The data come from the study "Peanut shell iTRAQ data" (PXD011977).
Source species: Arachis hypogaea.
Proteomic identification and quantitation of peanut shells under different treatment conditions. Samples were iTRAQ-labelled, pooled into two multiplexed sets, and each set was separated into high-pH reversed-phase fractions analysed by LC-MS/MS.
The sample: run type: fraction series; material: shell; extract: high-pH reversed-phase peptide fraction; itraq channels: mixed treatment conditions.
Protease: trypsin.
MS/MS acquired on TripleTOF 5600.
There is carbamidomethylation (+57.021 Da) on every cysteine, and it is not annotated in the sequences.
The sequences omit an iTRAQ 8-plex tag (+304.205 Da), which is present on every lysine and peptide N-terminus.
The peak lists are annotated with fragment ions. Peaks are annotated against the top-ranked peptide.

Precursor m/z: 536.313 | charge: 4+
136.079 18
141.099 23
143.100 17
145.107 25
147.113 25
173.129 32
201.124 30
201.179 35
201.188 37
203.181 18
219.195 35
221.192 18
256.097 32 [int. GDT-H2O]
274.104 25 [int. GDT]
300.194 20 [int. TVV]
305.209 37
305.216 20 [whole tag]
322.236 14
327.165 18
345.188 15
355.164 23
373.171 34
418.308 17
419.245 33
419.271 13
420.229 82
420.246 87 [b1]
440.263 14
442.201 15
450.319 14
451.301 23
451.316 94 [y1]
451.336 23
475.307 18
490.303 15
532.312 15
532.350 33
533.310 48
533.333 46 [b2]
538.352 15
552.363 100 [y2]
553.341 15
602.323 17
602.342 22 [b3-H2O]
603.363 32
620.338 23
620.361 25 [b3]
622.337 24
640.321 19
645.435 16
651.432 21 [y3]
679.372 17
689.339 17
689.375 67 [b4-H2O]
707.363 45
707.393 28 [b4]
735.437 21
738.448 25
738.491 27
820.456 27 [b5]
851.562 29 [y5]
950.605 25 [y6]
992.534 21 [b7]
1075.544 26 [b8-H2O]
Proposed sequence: DLSSIGDTVVISVTK
Reliability: confident
Other candidates: none found
Molecular formula: C80[13C]14H164N22[15N]2O31
Cleavages seen: 11 of 14
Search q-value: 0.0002
Measured neutral mass: 2141.223 Da